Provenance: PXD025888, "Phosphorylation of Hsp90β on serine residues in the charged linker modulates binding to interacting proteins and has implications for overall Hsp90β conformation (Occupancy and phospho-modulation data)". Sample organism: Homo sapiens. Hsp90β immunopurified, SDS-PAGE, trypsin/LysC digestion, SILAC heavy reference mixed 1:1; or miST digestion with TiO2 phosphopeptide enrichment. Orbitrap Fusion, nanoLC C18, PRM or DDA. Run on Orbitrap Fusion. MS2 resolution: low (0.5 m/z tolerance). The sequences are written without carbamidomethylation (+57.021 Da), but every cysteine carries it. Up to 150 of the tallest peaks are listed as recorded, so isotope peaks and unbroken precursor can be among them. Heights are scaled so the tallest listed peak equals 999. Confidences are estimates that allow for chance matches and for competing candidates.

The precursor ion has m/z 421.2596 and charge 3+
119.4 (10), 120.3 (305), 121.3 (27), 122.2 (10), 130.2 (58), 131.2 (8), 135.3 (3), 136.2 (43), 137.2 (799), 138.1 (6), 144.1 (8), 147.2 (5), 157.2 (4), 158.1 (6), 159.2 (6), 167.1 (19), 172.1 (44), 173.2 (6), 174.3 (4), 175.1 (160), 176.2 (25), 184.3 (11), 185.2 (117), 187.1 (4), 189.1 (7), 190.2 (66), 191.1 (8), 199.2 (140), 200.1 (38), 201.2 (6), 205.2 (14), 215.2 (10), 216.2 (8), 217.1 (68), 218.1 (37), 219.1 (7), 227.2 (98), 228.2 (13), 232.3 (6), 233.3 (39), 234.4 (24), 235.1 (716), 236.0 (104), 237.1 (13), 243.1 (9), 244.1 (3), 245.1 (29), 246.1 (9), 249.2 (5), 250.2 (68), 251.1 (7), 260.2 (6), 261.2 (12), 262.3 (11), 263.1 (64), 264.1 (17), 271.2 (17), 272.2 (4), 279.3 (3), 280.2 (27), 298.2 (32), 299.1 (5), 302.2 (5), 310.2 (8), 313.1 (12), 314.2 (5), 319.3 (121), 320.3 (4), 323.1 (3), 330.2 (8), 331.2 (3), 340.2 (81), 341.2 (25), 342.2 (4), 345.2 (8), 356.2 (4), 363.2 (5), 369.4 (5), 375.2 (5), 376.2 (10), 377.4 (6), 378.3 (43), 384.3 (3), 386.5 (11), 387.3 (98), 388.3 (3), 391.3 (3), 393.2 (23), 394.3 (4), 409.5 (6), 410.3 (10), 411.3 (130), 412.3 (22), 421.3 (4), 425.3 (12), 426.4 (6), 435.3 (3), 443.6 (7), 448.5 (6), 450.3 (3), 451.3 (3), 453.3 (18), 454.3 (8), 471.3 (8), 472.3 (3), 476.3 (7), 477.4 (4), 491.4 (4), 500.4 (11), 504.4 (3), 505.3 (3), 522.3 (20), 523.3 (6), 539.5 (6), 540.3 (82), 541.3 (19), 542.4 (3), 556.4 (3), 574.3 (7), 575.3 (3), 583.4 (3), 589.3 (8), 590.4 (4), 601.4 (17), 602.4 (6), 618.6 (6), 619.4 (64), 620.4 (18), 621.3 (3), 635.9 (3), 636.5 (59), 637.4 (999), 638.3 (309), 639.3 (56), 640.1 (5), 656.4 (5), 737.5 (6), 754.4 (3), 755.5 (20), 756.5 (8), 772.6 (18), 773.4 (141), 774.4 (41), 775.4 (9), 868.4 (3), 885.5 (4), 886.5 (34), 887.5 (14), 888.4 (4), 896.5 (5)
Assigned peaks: 185.2 = y1 +R[+10.0083]; 298.2 = y2 +L; 411.3 = y3 +L; 540.3 = y4 +E; 637.4 = y5 +P; 319.3 = y5^2; 773.4 = y6 +K[+8.0142]; 387.3 = y6^2; 886.5 = y7 +L; 263.1 = b2 +DF; 280.2 = y2-H2O; 393.2 = y3-H2O; 522.3 = y4-H2O; 619.4 = y5-H2O; 755.5 = y6-H2O; 378.3 = y6-H2O^2; 235.1 = a2; 120.3 = F immonium; 394.3 = y3-H2O M+1; 412.3 = y3 M+1; 523.3 = y4-H2O M+1; 541.3 = y4 M+1; 620.4 = y5-H2O M+1; 638.3 = y5 M+1; 756.5 = y6-H2O M+1; 774.4 = y6 M+1; 887.5 = y7 M+1
Proposed peptide: DFLLK[+8.0142]PELLR[+10.0083] [99%]
PTMs: a heavy SILAC label on K5 and a heavy SILAC label on R10 | Formula: C47[13C]12H98N8[15N]6O15 | Monoisotopic mass: 1260.7561 Da | Mass error: +0.7 ppm | Share of listed intensity explained: 56% | Bonds covered: 8 of 9 | Stretches of unproven order: D1-F2